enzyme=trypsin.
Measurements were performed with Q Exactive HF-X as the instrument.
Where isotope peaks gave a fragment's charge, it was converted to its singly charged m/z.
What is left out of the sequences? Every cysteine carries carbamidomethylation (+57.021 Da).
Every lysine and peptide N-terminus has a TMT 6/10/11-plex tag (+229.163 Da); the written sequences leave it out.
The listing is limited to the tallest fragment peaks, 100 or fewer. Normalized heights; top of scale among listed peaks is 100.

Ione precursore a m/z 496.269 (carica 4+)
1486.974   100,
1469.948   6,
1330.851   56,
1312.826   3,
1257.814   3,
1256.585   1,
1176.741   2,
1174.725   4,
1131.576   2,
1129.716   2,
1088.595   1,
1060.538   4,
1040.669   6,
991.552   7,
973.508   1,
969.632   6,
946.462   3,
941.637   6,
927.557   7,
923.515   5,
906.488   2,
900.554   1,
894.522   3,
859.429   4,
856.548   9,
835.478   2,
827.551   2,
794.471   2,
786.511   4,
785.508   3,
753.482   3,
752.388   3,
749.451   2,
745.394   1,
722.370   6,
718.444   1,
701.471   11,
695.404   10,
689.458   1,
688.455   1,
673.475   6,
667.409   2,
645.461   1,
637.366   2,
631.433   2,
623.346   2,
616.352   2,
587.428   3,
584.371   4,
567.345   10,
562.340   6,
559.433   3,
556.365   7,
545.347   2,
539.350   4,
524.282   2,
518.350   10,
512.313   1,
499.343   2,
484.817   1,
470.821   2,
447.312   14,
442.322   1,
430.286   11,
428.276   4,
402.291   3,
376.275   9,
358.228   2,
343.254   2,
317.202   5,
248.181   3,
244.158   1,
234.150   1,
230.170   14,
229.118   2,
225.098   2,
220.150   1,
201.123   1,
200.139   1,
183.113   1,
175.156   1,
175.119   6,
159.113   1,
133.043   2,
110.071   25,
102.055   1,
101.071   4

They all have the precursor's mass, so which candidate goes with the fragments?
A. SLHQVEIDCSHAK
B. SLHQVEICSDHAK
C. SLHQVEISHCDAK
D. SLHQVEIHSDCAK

Option C. b and y ions matched: 10 for A, 10 for B, 12 for C and 10 for D.

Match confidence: confident
Peak assignments:
* 101.071 = Q immonium
* 102.055 = E immonium
* 110.071 = H immonium
* 133.043 = C(cam) immonium
* 230.170 = tag ion
* 317.202 = b(1)
* 376.275 = y(1)
* 402.291 = a(2)
* 430.286 = b(2)
* 447.312 = y(2)
* 539.350 = a(3)
* 562.340 = y(3)
* 567.345 = b(3)
* 667.409 = a(4)
* 695.404 = b(4)
* 722.370 = y(4)
* 794.471 = b(5)
* 859.429 = y(5)
* 906.488 = b(6)-NH3
* 923.515 = b(6)
* 946.462 = y(6)